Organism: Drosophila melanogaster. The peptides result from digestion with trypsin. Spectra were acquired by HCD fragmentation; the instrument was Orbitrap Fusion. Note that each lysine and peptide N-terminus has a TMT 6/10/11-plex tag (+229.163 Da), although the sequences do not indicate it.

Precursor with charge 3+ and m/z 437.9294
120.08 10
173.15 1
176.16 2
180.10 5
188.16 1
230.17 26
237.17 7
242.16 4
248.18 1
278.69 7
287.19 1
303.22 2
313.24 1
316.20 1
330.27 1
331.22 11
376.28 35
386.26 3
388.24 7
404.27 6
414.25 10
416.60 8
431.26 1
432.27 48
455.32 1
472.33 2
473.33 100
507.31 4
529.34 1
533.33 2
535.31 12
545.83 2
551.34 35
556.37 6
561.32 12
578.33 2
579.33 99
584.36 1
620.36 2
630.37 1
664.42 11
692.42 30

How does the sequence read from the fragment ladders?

From precursor m/z 437.9294 and charge 3+, the neutral mass comes to 1310.766 Da.

y ions: C-terminus first, starting mass water plus a proton (19.018):
y1 376.28: +357.26 = K(+229.16)
y2 473.33: +97.05 = P
y3 620.36: +147.03 = M(+15.99)
Going from the last y ion to the whole peptide (MH+): 691.41 = residues left unassigned

b series (read from the N-terminus; start 1.007, a proton):
b1 331.22: +330.21 = T with the terminal +229.16
b2 432.27: +101.05 = T
b3 579.33: +147.06 = F
b4 692.42: +113.09 = L/I
The last b ion falls 601.34 short of MH+ minus water, which corresponds to residues left unassigned

The assignment is TTFIM[Oxidation]PK, and calculation gives its mass as 1310.767 Da. Note that the steps do not separate L from I.

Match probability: 0.99
Labelled peaks:
m/z 473.33: y2
m/z 579.33: b3
m/z 432.27: b2
m/z 376.28: y1
m/z 551.34: a3
m/z 692.42: b4
m/z 230.17: intact tag
m/z 561.32: b3-H2O
m/z 664.42: a4
m/z 331.22: b1
m/z 120.08: imm. F
m/z 414.25: b2-H2O
m/z 416.60: precursor-CH4SO 3+
m/z 237.17: y2 2+
m/z 404.27: a2
m/z 556.37: y3-CH4SO
m/z 303.22: a1
m/z 620.36: y3
m/z 455.32: y2-H2O